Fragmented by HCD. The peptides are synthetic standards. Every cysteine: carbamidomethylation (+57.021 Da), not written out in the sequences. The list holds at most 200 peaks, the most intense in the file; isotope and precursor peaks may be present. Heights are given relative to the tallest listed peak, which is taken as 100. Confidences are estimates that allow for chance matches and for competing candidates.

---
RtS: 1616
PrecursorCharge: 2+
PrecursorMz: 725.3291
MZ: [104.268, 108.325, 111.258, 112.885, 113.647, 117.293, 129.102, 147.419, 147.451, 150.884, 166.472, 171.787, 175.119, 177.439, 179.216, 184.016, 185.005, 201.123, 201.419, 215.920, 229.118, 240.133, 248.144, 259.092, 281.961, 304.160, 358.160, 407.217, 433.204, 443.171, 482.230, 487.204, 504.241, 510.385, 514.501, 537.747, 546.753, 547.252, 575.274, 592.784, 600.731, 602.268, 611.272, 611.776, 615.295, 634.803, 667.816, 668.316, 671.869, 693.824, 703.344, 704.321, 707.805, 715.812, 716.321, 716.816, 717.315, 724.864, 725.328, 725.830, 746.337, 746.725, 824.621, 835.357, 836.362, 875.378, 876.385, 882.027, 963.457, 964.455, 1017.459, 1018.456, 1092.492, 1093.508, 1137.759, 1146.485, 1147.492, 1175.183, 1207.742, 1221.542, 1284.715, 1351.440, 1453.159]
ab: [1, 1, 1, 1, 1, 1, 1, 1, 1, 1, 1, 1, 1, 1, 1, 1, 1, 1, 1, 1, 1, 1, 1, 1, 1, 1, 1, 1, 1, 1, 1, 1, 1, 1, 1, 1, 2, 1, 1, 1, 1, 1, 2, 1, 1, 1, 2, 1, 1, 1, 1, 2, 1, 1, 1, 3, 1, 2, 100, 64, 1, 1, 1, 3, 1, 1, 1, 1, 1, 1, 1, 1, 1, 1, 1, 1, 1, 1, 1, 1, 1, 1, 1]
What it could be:
1) DIEEKMEAAEER: 0.99
Calculated mass: 1448.6453 Da
Precursor error: -1.2 ppm
Cleavages seen: 11 of 11
Neutral mass: 1448.644 Da
Order not shown by the fragments: none
Annotation:
175.12: y1+
201.12: a2+
229.12: b2+
259.09: int EE
304.16: y2+
358.16: b3+
433.20: y3+
482.23: y8++
487.20: b4+
504.24: y4+
537.75: y9-H2O++
546.75: y9++
547.25: y9++ M+1
575.27: y5+
602.27: y10-H2O++
611.27: y10++
611.78: y10++ M+1
615.30: b5+
667.82: y11++
668.32: y11++ M+1
704.32: y6+
716.32: prec-H2O++
716.82: prec-NH3++
717.32: prec-NH3++ M+1
725.33: prec++
725.83: prec++ M+1
746.34: b6+
835.36: y7+
836.36: y7+ M+1
875.38: b7+
876.39: b7+ M+1
963.46: y8+
964.46: y8+ M+1
1017.46: b9+
1018.46: b9+ M+1
1092.49: y9+
1146.49: b10+
1147.49: b10+ M+1
1221.54: y10+